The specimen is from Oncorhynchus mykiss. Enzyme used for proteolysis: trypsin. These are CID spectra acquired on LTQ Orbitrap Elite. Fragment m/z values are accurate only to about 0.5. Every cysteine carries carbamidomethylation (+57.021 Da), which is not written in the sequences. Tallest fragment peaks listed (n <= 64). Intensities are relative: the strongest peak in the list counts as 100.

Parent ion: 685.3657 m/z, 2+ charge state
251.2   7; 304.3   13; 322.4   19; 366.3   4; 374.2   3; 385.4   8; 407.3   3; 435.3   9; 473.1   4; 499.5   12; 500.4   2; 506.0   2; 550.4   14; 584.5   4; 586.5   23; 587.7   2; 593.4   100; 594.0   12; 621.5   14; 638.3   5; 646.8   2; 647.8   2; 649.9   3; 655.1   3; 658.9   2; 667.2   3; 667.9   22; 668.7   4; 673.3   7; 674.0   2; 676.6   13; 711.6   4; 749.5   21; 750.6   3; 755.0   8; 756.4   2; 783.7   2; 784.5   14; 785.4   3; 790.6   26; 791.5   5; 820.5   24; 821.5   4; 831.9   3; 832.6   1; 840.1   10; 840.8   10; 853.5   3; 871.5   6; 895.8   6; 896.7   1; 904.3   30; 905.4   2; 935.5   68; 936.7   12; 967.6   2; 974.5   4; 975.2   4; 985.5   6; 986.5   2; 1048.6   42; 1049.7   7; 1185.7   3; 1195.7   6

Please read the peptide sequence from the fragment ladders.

Precursor record: m/z 685.3657 | charge 2+ | neutral mass 1368.717 Da.

y series, C-terminal end first, starting from the mass of water plus a proton (19.018):
y 385.4: +366.4 = a gap, not read here
y 499.5: +114.1 = N
y 586.5: +87.0 = S
y 749.5: +163.0 = Y
y 820.5: +71.0 = A
y 935.5: +115.0 = D
y 1048.6: +113.1 = L/I
y 1185.7: +137.1 = H
The last y ion falls 184.0 short of MH+, which corresponds to tentatively A + L/I, or P + S, order unknown

From the N-terminus, the b series, with one proton (1.007) as its origin:
b 322.4: +321.4 = a gap, not read here
b 435.3: +112.9 = L/I
b 550.4: +115.1 = D
b 621.5: +71.1 = A
b 784.5: +163.0 = Y
b 871.5: +87.0 = S
b 985.5: +114.0 = N
b 1195.7: +210.2 = tentatively L/I + P, order unknown
Last b ion to MH+ minus water: 156.0 = R

What the steps support is <184.0>HLDAYSN<210.2>R; they leave the rest open. Leu and Ile weigh the same, so both are written L.

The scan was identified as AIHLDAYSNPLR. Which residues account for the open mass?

184.0 = AI (calculated 184.121)
210.2 = PL (calculated 210.137)
Peptide mass: 1368.715 Da (calculated).

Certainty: secure, 99%
Peak assignments: y3 = 385.4; y4 = 499.5; y5 = 586.5; y6 = 749.5; y7 = 820.5; y8 = 935.5; y9 = 1048.6; y10 = 1185.7; y10^2 = 593.4; b3 = 322.4; b4 = 435.3; b5 = 550.4; b6 = 621.5; b7 = 784.5; b8 = 871.5; b9 = 985.5; b11 = 1195.7; b3-H2O = 304.3; b8-H2O = 853.5; b9-H2O = 967.6; a4 = 407.3; precursor-H2O^2 = 676.6; y4 13C = 500.4; y5 13C = 587.7; y6 13C = 750.6; b7 13C = 785.4; y7 13C = 821.5; b9 13C = 986.5; y9 13C = 1049.7